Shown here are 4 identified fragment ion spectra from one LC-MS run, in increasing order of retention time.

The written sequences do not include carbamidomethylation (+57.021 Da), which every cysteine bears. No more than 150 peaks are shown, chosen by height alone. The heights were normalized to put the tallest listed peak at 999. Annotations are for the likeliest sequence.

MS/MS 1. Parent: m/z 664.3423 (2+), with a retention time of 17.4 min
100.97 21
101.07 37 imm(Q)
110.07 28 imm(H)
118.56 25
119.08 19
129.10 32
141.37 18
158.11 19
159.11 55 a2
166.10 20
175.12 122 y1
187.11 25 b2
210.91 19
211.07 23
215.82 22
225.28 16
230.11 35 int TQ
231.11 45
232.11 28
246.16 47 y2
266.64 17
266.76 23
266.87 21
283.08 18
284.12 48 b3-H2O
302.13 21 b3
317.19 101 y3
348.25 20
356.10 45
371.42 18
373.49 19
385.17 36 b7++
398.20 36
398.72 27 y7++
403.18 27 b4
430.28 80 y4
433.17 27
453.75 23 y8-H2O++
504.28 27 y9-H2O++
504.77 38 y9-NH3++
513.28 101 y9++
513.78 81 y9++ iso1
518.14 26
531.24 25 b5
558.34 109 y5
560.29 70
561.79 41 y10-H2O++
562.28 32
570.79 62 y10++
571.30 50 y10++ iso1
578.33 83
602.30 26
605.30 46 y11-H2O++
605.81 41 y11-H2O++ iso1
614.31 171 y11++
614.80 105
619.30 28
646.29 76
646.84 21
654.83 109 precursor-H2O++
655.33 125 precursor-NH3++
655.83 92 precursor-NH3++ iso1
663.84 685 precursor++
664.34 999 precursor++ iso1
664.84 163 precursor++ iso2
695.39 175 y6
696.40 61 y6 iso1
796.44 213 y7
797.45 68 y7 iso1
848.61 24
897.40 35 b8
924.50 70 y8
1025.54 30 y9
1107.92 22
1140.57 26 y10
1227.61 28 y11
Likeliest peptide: VSDTQTHQIAAR as its M+1 isotope
ID confidence: 99%
Runners-up: none found
Modifications: none | Molecular formula: C54H91N19O20 | Cleavages seen: 11 of 11 | Neutral mass: 1326.670 Da (M+1 peak)

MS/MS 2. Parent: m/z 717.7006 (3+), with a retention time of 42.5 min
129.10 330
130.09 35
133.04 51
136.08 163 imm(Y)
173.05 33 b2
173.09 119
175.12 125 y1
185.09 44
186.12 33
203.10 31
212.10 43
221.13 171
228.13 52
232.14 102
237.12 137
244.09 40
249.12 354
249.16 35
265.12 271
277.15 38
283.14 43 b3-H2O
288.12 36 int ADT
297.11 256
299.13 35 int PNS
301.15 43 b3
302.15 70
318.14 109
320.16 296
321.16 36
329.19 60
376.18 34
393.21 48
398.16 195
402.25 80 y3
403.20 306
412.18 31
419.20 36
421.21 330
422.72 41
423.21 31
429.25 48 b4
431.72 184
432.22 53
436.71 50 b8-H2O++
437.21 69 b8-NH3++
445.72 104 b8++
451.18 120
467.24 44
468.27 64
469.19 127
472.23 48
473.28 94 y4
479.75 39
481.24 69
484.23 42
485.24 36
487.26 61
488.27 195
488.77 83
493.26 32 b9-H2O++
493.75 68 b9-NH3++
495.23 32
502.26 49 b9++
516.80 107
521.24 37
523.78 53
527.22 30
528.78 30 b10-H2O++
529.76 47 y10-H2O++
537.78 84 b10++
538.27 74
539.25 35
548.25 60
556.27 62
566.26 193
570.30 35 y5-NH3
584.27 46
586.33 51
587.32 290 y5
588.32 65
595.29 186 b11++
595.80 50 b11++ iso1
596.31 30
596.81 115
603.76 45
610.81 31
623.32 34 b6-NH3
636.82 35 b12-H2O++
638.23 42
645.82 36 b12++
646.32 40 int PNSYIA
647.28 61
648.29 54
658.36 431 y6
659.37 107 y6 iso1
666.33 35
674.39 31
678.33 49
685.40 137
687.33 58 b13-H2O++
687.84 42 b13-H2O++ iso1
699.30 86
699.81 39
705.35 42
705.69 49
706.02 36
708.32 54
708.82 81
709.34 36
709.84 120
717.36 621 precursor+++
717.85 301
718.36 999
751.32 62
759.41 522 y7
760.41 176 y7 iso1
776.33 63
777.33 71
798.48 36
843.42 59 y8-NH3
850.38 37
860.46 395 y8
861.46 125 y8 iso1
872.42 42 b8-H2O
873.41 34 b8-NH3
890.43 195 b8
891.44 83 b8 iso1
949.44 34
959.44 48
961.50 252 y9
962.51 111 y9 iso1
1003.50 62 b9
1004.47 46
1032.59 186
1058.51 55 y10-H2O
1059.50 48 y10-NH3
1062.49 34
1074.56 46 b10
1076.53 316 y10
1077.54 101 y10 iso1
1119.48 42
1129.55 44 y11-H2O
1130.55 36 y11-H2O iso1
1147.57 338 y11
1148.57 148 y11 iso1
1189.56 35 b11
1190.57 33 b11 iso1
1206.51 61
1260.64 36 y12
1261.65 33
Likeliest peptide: DGKKPNSYIADTTTANAQVR as its M+1 isotope
ID confidence: 99%
Runners-up: none found
Modifications: none | Molecular formula: C90H148N28O33 | Cleavages seen: 14 of 19 | Neutral mass: 2150.080 Da (M+1 peak)

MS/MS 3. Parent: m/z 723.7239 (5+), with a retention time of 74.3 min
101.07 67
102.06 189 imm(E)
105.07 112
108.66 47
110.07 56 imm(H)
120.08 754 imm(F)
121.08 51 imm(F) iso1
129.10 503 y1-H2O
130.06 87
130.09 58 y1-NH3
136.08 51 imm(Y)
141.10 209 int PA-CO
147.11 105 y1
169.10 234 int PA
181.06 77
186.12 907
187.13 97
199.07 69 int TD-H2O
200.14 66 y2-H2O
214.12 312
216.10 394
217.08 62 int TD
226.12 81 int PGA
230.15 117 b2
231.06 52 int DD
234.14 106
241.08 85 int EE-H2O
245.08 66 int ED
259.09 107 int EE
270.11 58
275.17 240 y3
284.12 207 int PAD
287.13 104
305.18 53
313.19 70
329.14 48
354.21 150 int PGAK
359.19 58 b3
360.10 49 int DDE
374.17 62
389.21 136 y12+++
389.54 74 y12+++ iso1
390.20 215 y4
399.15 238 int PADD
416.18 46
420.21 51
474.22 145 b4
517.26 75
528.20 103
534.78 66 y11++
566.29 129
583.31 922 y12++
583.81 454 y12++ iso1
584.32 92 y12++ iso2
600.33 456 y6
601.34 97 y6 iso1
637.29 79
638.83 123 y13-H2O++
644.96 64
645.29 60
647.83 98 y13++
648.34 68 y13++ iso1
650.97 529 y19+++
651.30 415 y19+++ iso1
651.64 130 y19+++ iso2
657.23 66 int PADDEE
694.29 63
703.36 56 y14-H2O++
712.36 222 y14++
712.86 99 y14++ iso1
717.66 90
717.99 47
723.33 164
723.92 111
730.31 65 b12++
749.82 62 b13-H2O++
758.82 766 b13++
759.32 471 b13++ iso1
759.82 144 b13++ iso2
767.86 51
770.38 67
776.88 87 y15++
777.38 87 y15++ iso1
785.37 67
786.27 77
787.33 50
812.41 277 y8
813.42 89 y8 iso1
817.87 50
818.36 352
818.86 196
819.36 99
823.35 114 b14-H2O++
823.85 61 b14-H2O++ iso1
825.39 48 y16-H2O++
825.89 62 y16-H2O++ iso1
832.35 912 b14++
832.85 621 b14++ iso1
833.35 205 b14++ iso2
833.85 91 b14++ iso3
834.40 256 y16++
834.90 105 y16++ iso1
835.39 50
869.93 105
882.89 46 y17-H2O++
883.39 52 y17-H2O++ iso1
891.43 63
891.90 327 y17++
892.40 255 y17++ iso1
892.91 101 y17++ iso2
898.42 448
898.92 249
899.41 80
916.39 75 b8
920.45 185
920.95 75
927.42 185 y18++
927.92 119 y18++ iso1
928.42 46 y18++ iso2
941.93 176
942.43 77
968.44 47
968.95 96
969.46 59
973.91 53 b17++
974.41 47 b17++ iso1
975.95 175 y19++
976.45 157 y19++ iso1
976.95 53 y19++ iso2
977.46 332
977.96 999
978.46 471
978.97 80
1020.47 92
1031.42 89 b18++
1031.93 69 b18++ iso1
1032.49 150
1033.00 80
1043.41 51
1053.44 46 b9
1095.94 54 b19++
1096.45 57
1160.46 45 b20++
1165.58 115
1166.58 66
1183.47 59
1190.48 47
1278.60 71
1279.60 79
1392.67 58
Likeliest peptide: TKEDPTDEHYGWGFPADDEEEPGAKPDPLN[+0.9840]GAK as its M+1 isotope
ID confidence: 90%
Runners-up: none found
Modifications: deamidation on N30 | Molecular formula: C158H225N39O59 | Cleavages seen: 21 of 32 | Neutral mass: 3613.583 Da (M+1 peak)

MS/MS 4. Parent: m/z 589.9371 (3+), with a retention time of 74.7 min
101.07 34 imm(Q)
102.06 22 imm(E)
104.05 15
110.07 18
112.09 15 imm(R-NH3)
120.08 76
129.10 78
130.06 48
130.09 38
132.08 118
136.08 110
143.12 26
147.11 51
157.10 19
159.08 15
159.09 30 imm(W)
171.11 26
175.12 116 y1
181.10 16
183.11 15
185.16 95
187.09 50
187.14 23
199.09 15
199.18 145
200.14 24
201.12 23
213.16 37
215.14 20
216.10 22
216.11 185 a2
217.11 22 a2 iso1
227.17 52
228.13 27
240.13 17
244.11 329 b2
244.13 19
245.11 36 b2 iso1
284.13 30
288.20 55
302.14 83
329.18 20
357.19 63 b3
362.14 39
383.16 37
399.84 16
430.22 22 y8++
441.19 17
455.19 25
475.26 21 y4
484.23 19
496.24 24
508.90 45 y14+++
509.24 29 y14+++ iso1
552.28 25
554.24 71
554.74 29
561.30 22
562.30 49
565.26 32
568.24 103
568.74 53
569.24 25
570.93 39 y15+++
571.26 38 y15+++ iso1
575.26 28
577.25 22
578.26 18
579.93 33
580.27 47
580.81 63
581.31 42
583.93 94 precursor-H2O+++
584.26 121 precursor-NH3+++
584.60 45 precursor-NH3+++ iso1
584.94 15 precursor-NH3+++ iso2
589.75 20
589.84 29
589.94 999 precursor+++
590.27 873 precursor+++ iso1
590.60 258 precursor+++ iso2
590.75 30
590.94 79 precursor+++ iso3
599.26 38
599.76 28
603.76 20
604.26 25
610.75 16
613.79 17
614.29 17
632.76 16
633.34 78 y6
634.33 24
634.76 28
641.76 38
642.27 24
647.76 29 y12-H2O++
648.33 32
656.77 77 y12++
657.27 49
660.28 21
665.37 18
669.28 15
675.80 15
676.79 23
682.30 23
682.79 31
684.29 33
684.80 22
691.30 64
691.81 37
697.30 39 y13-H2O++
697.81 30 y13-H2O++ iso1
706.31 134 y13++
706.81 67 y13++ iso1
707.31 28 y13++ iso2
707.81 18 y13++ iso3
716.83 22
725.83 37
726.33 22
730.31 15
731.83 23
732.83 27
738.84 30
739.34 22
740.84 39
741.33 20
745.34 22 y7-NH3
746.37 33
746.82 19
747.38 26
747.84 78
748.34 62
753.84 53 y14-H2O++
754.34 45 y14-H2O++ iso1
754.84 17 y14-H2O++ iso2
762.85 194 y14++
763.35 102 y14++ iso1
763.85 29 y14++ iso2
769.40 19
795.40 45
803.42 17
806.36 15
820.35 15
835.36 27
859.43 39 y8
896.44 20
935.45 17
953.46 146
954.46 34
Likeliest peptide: GWLVDNVSPEASAQTR and a calcium ion in place of two protons (+37.947 Da), position not fixed by the fragments
ID confidence: 90%
Runners-up: none found
Neutral mass: 1766.789 Da

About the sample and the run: The biological source of the sample is Marchantia polymorpha. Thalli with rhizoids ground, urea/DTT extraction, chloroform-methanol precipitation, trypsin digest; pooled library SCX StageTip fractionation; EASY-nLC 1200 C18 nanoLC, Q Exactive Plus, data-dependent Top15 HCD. Experimental condition: run type: fraction series; material: thallus with rhizoids; pooled conditions: Tak-1, Tak-2, Mpfer-1, Mpmri-1; extract: strong cation exchange fractionation; fraction: SCX fraction 7. enzyme=trypsin. Run on Q Exactive Plus, fragmented with HCD.